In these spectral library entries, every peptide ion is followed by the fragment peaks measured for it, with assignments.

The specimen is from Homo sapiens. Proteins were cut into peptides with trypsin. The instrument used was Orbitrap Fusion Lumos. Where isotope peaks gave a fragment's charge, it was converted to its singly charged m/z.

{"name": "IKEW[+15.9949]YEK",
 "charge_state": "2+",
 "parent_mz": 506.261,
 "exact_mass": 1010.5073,
 "mz": [84.080, 86.091, 86.096, 102.055, 104.727, 110.071, 120.081, 129.102, 130.065, 130.086, 136.076, 147.113, 173.128, 175.120, 187.144, 201.124, 217.043, 240.136, 246.940, 258.146, 276.156, 297.269, 332.125, 346.870, 348.136, 364.853, 365.830, 371.232, 407.524, 427.773, 439.222, 441.214, 445.770, 449.720, 463.778, 475.170, 477.180, 495.191, 623.285, 641.297, 698.317, 752.331, 770.337, 853.043, 898.441],
 "intensity": [263, 63, 544, 80, 44, 160, 61, 1000, 63, 167, 272, 189, 89, 79, 81, 57, 48, 80, 117, 77, 63, 47, 94, 49, 58, 156, 47, 65, 54, 76, 117, 70, 230, 81, 64, 51, 108, 106, 277, 78, 50, 118, 273, 54, 301],
 "label": ["imm K-NH3", "", "imm L/I", "imm E", "", "", "", "y1-H2O", "", "y1-NH3", "imm Y", "y1", "", "", "", "", "", "", "", "y2-H2O", "y2", "", "EW[+15.9949] internal", "", "", "", "", "b3", "", "", "y3", "y6-NH3(2+)", "", "y6(2+)", "", "", "EW[+15.9949]Y-H2O internal", "EW[+15.9949]Y internal", "y4-H2O", "y4", "", "y5-H2O", "y5", "", "y6"]}
ID confidence: 0.90

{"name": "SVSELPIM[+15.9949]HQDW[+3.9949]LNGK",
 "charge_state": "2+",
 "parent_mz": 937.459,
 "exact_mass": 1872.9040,
 "mz": [109.185, 109.525, 110.071, 129.102, 130.086, 146.355, 147.113, 155.382, 156.662, 159.113, 187.108, 204.134, 214.678, 217.082, 223.448, 256.130, 274.140, 301.154, 318.178, 330.169, 339.164, 357.177, 358.180, 371.192, 385.173, 403.185, 415.086, 431.255, 621.336, 623.300, 647.838, 679.836, 736.370, 738.338, 847.402, 864.419, 927.469, 1001.488, 1084.509, 1091.541, 1148.530, 1277.631, 1294.655, 1342.647, 1358.656, 1443.761],
 "intensity": [79, 65, 77, 174, 78, 88, 141, 110, 87, 567, 625, 263, 108, 432, 98, 343, 271, 120, 381, 201, 138, 142, 208, 124, 511, 372, 113, 120, 132, 131, 222, 212, 207, 146, 118, 239, 266, 226, 158, 152, 208, 540, 1000, 162, 500, 145],
 "label": ["", "", "imm H", "y1-H2O", "y1-NH3", "", "y1", "", "", "a2", "b2", "y2", "", "SE internal", "", "b3-H2O", "b3", "y3-NH3", "y3", "SEL internal", "", "", "PIM[+15.9949] internal", "", "b4-H2O", "b4", "", "y4", "y5", "PIM[+15.9949]HQ internal", "", "y11(2+)", "y6", "", "y7-NH3", "y7", "", "y8", "", "", "y9", "", "y11-CH4SO", "", "y11", ""]}
ID confidence: 0.90